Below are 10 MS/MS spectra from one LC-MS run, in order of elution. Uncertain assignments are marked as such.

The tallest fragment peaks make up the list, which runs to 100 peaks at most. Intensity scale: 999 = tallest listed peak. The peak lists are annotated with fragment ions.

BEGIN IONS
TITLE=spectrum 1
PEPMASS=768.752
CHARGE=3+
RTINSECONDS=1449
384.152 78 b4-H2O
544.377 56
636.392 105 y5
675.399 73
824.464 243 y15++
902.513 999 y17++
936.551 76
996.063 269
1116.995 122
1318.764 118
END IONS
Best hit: EGQSVGVIADGIDKNGKPHKVR (0.60); or another sequence or form (0.40)

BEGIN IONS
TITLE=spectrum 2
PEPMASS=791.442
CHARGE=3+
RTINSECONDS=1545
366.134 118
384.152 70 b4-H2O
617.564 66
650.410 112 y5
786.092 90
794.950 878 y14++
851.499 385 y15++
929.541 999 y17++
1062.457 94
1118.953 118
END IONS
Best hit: EGQSIGVIPEGIDKNGKPHKLR (0.60); or another sequence or form (0.40)

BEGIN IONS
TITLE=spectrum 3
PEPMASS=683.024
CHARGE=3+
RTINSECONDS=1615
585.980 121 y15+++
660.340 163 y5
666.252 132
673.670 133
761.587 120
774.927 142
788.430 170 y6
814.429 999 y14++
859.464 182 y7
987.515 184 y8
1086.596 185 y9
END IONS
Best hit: FSGKPTEDVVQAKENELR (0.90)
Modifications: none

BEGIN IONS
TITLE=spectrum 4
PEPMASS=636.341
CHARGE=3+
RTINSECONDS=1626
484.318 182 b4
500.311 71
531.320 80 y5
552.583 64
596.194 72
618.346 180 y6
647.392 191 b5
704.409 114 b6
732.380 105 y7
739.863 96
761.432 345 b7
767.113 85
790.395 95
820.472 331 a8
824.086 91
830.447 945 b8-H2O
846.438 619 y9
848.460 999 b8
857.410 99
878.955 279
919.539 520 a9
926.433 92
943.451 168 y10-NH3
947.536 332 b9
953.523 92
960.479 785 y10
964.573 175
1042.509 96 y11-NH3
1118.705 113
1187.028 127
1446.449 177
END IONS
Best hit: TRIIYGGSVNGGNSAELAK (0.99)
Modifications: none

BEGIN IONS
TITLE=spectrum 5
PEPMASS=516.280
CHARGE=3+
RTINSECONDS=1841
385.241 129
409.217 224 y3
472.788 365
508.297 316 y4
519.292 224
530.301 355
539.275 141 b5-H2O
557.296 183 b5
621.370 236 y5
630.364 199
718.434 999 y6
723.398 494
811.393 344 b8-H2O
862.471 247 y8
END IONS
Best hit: VQETVQGSPLVYAR (0.90)
Modifications: none

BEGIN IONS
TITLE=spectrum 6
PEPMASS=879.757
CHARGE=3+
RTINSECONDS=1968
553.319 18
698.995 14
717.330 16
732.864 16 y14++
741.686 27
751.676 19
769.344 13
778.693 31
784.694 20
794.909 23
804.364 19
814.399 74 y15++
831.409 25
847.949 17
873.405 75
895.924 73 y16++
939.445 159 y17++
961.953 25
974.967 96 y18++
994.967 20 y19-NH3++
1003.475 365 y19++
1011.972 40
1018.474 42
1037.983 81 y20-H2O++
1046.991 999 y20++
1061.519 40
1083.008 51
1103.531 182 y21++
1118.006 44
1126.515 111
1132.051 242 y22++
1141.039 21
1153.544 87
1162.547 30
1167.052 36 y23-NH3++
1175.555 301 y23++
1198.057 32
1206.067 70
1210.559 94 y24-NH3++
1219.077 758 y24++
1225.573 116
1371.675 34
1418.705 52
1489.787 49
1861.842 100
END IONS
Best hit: TVSSGISGASYYTGTFSAVNRSPDGR (0.90)
Modifications: none

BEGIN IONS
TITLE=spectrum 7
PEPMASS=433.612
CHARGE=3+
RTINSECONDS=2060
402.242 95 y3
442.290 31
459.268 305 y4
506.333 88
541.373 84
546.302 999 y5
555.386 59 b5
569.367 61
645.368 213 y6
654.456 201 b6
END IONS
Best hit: LKLLSVVSGLNR (0.90)
Modifications: none

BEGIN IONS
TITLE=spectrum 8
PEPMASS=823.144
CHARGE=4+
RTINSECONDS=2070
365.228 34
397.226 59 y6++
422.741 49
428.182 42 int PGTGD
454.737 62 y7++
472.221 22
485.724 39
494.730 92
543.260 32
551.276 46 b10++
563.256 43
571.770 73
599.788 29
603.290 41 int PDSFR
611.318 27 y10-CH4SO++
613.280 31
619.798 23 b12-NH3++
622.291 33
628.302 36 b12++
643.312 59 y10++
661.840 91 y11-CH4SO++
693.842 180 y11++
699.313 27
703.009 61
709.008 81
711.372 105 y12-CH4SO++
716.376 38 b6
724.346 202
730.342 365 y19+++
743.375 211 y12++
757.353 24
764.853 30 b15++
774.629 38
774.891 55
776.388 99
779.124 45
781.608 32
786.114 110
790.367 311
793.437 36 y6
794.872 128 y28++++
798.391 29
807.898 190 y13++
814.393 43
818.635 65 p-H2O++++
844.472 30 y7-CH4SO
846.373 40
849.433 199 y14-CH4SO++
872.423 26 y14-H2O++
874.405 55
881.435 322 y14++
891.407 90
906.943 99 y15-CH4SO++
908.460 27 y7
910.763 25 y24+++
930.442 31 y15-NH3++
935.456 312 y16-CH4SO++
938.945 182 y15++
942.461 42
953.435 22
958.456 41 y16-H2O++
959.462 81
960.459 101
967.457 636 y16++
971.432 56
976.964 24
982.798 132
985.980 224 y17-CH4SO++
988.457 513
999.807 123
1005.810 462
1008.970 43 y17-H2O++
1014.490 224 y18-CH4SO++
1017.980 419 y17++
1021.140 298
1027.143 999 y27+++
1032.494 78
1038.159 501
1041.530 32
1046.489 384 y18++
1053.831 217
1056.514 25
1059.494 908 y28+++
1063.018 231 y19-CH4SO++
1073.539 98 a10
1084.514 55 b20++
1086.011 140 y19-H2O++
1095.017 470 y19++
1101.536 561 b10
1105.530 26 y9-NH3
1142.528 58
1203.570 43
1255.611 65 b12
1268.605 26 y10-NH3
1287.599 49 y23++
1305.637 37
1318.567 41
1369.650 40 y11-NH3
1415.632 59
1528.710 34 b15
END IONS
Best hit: LPDSFRPSSNPGTGDFEVTYVDDTM[Oxidation]RITR (0.99)
Modifications: oxidation on M25

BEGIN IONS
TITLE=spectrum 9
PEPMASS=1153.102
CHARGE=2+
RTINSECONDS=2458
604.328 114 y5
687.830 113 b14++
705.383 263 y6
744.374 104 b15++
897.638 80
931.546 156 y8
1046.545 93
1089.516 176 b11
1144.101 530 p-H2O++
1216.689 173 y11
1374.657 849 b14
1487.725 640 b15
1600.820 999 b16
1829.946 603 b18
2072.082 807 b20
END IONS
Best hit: GLSASSETRAEIGDLITQLESK (0.90)
Modifications: none

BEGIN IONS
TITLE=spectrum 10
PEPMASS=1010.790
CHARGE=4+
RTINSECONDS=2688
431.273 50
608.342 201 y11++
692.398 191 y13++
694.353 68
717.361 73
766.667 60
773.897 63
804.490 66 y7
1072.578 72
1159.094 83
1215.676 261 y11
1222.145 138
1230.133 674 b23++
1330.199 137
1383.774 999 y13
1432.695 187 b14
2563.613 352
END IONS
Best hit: GLSVSSDTRAEISELITQLESKNPTPAPNEALFLLNGK (0.60); or another sequence or form (0.40)

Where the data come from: Biological source: Arabidopsis thaliana. The digestion used trypsin. Recorded on Q Exactive.